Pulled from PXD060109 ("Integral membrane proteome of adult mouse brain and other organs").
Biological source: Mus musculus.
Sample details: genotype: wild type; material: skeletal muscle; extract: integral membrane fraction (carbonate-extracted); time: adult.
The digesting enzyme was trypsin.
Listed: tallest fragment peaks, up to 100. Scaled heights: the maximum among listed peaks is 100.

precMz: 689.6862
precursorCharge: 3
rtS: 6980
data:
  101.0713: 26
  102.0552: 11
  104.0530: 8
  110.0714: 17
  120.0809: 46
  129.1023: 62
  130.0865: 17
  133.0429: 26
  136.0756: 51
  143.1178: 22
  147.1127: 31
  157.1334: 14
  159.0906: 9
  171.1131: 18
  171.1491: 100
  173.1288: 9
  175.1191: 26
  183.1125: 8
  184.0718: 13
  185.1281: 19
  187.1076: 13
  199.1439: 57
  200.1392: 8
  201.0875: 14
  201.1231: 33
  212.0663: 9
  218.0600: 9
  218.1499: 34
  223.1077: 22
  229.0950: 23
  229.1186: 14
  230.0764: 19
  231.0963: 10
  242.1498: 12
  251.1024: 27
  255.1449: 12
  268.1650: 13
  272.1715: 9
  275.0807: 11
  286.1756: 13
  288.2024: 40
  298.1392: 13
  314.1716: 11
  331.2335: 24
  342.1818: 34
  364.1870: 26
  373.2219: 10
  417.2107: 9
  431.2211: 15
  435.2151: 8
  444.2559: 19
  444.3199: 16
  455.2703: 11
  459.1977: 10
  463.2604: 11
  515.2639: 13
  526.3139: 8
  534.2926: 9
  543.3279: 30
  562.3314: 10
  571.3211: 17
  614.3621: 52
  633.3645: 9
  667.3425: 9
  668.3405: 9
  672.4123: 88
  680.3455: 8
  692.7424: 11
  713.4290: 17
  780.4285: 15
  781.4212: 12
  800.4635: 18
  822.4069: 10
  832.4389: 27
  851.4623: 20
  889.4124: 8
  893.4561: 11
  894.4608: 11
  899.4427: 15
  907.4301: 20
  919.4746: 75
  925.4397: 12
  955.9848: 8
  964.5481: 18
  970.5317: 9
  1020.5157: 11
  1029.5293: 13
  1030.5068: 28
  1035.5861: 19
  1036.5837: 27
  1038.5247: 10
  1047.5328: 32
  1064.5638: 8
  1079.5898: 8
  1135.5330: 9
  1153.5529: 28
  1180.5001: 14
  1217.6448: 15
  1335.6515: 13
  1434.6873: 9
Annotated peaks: 147.1127 = y1 | 218.1499 = y2 | 331.2335 = y3 | 444.3199 = y4 | 672.4123 = y6 | 832.4389 = y7 | 919.4746 = y8 | 1047.5328 = y9 | 1217.6448 = y11 | 1434.6873 = y13 | 199.1439 = b2 | 286.1756 = b3 | 633.3645 = b6 | 907.4301 = b9 | 1020.5157 = b10 | 129.1023 = y1-H2O | 130.0865 = y1-NH3 | 200.1392 = y2-H2O | 201.1231 = y2-NH3 | 1029.5293 = y9-H2O | 1030.5068 = y9-NH3 | 515.2639 = y9-H2O++ | 268.1650 = b3-H2O | 889.4124 = b9-H2O | 171.1491 = a2 | 242.1498 = int(LAG) | 275.0807 = int(GC[Carbamidomethyl]G) | 342.1818 = int(PML) | 364.1870 = int(SYL) | 455.2703 = int(PMLL) | 101.0713 = imm(Q) | 104.0530 = imm(M) | 133.0429 = imm(C(cam)) | 136.0756 = imm(Y)
Sequences that fit:
  VVSYLAGC[Carbamidomethyl]GLQSC[Carbamidomethyl]PMLLAK - 0.99
Molecular formula: C90H151N23O26S3 | Mass error: +0.2 ppm | Explained intensity: 49%